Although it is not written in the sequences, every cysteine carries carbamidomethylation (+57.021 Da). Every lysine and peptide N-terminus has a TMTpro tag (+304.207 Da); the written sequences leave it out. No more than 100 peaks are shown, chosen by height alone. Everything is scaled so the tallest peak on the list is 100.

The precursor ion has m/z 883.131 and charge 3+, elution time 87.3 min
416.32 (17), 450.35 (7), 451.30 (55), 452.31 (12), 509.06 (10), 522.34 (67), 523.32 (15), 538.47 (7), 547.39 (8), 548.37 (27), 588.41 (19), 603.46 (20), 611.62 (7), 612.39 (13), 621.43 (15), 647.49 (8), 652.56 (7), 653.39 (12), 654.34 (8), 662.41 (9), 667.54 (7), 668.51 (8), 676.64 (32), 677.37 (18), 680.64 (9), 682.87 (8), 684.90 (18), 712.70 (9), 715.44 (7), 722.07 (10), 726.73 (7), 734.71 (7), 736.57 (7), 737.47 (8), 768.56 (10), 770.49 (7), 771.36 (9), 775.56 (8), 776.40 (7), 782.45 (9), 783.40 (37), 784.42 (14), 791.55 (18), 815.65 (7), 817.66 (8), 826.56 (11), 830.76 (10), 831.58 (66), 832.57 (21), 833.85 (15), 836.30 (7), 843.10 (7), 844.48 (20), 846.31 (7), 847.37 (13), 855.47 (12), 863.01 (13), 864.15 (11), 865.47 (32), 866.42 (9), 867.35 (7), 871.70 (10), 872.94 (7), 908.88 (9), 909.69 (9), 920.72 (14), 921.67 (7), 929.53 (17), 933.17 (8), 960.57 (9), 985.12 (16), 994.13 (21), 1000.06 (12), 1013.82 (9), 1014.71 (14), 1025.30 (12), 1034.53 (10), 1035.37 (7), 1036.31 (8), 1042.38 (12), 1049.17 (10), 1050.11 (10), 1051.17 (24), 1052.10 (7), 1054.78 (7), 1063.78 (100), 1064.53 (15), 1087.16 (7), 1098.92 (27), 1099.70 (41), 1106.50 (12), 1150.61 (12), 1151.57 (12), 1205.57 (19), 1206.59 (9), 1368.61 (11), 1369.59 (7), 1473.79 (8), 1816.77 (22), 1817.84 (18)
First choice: FSDEPPEVYGDFEPLVAK - 0.99
Modified residues: only the fixed ones
Formula: C111[13C]14H185N21[15N]4O37
Calculated monoisotopic mass: 2646.3714 Da
From protein: Torsin-1A-interacting protein 1 (TOR1AIP1, Q5JTV8)
Residues: 59-76
Order taken from the database: F1-D3, P5-E7, G10-F12, P14-L15
What each peak is: 416.32 is y5 2+ | 451.30 is y1 | 522.34 is y2 | 523.32 is y2 M+1 | 621.43 is y3 | 654.34 is b3 | 684.90 is b9 2+ | 722.07 is y10 2+ | 771.36 is y11 2+ or b11 2+ | 783.40 is b4 | 784.42 is b4 M+1 | 831.58 is y5 | 832.57 is y5 M+1 | 844.48 is b12 2+ | 908.88 is b13 2+ | 933.17 is y14 2+ | 960.57 is y6 | 1063.78 is b16 2+ | 1098.92 is b17 2+ or y17 2+ | 1106.50 is b7 | 1205.57 is b8 | 1206.59 is b8 M+1 | 1368.61 is b9 | 1369.59 is b9 M+1 | 1816.77 is b13 | 1817.84 is b13 M+1

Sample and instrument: Species: Homo sapiens. Sample conditions: material: retina (macular punch inferior to fovea); mixed in multiplex: post-mortem interval 12 h and 18 h, 7 donors; fraction: high pH fraction 26% acetonitrile. Protein cleavage by trypsin. The fragmentation method was CID, and the measurements were made on Orbitrap Eclipse. Low-resolution MS/MS; allow 0.5 m/z on fragment masses.